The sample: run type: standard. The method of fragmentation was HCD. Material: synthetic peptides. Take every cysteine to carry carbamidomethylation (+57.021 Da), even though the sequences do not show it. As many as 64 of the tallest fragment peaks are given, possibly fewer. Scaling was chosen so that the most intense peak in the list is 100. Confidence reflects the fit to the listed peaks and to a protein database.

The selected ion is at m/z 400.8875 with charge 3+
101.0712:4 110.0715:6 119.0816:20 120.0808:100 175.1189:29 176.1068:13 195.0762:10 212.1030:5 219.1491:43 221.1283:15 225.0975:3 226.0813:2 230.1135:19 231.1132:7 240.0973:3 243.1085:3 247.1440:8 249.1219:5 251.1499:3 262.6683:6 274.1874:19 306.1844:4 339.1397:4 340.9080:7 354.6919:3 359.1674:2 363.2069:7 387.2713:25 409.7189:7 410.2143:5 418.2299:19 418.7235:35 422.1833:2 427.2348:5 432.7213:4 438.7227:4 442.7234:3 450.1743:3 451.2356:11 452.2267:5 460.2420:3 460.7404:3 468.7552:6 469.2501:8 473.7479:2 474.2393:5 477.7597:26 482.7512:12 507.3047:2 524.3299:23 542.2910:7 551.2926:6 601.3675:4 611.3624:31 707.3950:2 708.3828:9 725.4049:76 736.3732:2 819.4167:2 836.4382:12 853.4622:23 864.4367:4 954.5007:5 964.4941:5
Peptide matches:
* VFTQNSHLVR | very strong
PTMs: none
Elemental formula: C53H85N17O15
Theoretical neutral mass: 1199.6411 Da
Error: -0.4 ppm
Intensity explained: 81%
Backbone bonds with an ion: 9 of 9
Precursor neutral mass: 1199.641 Da
Order not shown by the fragments: none
Explained peaks: {"101.07": "imm Q", "110.07": "imm H", "120.08": "imm F", "175.12": "y1", "212.10": "TQ-H2O internal", "219.15": "a2", "221.13": "FT-CO internal", "225.10": "SH internal", "230.11": "TQ internal", "231.11": "FT-H2O internal", "243.11": "QN internal", "247.14": "b2", "249.12": "FT internal", "251.15": "HL internal", "262.67": "y4 2+", "274.19": "y2", "306.18": "y5 2+", "339.14": "NSH internal", "354.69": "y6-NH3 2+", "363.21": "y6 2+", "387.27": "y3", "418.23": "y7-H2O 2+", "418.72": "y7-NH3 2+", "427.23": "y7 2+", "452.23": "NSHL internal", "468.76": "y8-H2O 2+", "469.25": "y8-NH3 2+", "477.76": "y8 2+", "507.30": "y4-NH3", "524.33": "y4", "542.29": "y9-H2O 2+", "551.29": "y9 2+", "611.36": "y5", "707.40": "y6-H2O", "708.38": "y6-NH3", "725.40": "y6", "836.44": "y7-NH3", "853.46": "y7"}